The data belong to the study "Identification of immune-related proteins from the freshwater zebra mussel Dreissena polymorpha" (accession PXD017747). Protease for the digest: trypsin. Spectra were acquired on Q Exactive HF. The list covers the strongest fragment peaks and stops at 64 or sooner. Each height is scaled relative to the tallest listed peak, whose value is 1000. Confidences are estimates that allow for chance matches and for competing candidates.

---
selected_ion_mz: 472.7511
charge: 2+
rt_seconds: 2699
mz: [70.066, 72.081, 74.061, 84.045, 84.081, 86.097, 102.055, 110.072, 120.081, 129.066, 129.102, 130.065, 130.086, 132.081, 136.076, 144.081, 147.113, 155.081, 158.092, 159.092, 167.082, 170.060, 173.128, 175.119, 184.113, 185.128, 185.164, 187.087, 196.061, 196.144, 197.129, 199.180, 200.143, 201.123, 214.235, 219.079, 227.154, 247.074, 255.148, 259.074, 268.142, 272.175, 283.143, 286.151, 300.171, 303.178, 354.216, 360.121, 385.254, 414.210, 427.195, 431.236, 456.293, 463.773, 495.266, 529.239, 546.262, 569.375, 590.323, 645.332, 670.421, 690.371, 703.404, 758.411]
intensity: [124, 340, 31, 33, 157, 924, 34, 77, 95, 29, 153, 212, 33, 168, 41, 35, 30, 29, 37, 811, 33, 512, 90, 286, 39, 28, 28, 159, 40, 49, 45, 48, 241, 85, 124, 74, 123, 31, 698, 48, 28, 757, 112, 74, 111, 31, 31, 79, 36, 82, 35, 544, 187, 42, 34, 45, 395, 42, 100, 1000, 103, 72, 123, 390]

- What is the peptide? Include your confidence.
  * WLVDQQR - 0.99

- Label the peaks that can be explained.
  175.119 = y1; 303.178 = y2; 431.236 = y3; 546.262 = y4; 645.332 = y5; 758.411 = y6; 300.171 = b2; 158.092 = y1-NH3; 286.151 = y2-NH3; 414.210 = y3-NH3; 529.239 = y4-NH3; 272.175 = a2; 72.081 = imm V; 84.045 = imm Q-NH3; 86.097 = imm L/I; 159.092 = imm W

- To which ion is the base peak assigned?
  m/z 645.332, ion y5, the last 5 residues (VDQQR), charge 1+.